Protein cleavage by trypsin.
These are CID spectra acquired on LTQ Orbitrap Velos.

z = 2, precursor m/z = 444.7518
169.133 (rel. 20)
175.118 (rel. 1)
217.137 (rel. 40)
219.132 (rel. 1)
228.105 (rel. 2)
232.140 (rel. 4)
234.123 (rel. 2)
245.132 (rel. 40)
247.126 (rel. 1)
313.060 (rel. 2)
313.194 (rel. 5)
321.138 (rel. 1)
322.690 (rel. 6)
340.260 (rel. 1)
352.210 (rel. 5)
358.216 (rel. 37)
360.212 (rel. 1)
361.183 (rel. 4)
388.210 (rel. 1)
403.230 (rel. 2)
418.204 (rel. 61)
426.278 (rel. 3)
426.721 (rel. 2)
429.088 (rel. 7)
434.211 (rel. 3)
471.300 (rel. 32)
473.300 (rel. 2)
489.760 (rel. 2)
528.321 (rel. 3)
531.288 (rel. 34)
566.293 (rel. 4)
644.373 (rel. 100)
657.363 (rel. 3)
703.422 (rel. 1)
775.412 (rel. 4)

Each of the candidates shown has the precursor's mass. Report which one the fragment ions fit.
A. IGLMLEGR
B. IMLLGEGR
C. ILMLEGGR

Option: B; peptide: IMLLGEGR. Matched b and y ions stand at 7 for A, 14 for B and 9 for C.

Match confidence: 99%
Assigned peaks: 644.373 = y6, 418.204 = y4, 217.137 = a2, 245.132 = b2, 358.216 = b3, 531.288 = y5, 471.300 = b4, 322.690 = y6(2+), 232.140 = y2, 361.183 = y3, 775.412 = y7, 657.363 = b6, 528.321 = b5, 388.210 = y7(2+), 175.118 = y1